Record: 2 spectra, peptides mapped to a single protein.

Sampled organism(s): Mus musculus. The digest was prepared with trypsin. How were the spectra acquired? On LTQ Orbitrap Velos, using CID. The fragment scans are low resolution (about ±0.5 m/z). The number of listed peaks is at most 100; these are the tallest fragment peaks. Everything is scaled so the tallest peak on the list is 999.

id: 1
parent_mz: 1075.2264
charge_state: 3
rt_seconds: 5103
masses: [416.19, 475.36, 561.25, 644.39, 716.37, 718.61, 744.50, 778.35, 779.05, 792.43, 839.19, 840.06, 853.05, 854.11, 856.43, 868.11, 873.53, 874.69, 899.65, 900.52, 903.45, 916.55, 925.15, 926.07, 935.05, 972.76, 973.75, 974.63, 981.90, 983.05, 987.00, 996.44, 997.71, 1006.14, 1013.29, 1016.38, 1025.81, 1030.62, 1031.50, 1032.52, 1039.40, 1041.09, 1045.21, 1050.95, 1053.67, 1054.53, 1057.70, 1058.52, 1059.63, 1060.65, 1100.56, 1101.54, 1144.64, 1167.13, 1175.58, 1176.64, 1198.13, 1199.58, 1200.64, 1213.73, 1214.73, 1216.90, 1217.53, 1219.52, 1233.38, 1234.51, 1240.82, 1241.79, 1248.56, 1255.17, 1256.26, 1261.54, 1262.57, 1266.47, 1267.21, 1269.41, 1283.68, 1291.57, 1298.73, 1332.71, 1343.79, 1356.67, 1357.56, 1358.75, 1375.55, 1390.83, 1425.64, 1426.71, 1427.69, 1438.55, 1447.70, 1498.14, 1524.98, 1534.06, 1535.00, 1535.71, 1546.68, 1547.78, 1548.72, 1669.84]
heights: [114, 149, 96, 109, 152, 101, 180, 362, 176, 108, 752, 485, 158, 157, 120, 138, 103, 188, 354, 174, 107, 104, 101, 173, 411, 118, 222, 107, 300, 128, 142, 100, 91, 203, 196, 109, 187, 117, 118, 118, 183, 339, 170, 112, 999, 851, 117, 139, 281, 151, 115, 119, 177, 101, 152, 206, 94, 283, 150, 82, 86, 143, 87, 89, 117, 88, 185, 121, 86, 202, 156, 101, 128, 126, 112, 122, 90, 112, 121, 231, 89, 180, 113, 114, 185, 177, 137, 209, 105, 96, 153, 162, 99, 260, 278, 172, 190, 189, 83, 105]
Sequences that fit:
  [TMT6plex]-VDLETPSLDVHM[Oxidation]ESPDINIEGPDVK[TMT6plex] (almost certain, 98%)
Assignments:
  1053.67 b17-H2O²⁺
  899.65 b14²⁺
  1199.58 b9
  1006.14 b16²⁺
  1013.29 y16²⁺
  1240.82 b20²⁺
  744.50 y5
  1390.83 y23²⁺
  1200.64 b9 isotope
  475.36 y2
  1425.64 y11
  1298.73 b10
  1100.56 y8
  416.19 a2
  873.53 y6
  718.61 b11²⁺
  1213.73 y9

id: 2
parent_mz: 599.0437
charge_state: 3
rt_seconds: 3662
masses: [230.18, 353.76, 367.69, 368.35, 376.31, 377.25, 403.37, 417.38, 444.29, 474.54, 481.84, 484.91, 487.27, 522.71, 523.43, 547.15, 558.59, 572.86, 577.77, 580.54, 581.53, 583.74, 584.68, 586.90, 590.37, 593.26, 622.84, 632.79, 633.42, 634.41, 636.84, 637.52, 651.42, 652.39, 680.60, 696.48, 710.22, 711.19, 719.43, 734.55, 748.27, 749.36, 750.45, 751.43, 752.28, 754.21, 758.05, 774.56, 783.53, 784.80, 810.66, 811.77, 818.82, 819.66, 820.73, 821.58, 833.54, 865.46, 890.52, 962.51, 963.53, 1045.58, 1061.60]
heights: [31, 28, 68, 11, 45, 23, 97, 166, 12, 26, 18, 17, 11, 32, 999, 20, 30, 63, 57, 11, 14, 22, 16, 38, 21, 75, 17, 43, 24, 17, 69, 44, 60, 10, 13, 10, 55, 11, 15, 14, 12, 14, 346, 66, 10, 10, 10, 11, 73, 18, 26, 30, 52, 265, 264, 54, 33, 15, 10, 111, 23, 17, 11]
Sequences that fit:
  [TMT6plex]-FK[TMT6plex]VPDVQFK[TMT6plex] (almost certain, 99%)
Assignments:
  523.43 y2 or b5²⁺
  750.45 y4
  417.38 b3²⁺
  962.51 y6
  636.84 b7²⁺
  751.43 y4 isotope
  572.86 b6²⁺
  651.42 y3
  376.31 y1
  833.54 b3
  633.42 y3-H2O
  963.53 y6 isotope
  377.25 b1
  865.46 y5
  1061.60 y7
  652.39 y3 isotope

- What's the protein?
  AHNAK nucleoprotein (Ahnak, E9Q616).